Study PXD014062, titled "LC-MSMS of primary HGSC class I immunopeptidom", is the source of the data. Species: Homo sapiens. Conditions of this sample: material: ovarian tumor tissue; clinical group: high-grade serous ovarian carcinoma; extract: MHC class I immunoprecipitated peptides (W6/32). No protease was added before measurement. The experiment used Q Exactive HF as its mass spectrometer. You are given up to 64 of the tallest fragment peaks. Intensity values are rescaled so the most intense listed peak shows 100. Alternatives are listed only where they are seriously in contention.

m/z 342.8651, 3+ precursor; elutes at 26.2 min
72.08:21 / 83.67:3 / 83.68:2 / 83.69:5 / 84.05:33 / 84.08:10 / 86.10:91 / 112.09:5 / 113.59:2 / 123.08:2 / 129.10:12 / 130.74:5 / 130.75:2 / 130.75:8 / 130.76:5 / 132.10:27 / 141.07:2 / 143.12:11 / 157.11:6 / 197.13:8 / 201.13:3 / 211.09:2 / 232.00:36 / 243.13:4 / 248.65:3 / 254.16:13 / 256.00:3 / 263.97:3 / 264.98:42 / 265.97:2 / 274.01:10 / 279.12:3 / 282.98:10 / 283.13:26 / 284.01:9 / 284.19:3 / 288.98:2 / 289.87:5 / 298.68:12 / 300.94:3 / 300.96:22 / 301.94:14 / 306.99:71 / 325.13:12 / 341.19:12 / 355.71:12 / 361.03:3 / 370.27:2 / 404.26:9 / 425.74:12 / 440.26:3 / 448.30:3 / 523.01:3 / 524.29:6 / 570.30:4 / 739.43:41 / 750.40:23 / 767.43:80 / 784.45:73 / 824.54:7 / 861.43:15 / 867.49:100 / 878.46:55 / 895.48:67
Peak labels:
132.10  y1 +L
254.16  b2 +RP
341.19  b3 +S
440.26  b4 +V
298.68  b5++ +R
355.71  b6++ +N
767.43  b7 +G
895.48  b8 +Q
243.13  y2-NH3
570.30  y5-NH3
750.40  b7-NH3
878.46  b8-NH3
739.43  a7
867.49  a8
72.08  imm(V)
84.05  imm(Q-NH3)
86.10  imm(L/I)
112.09  imm(R-NH3)
Putative peptide: RPSVRNGQL
Conf.: 0.99
Modifications: none; Chemical formula: C42H75N17O13; Precursor mass error: +0.4 ppm; Matched intensity: 55%; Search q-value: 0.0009; Protein match: Elongator complex protein 4 (ELP4, Q96EB1); Organism: Homo sapiens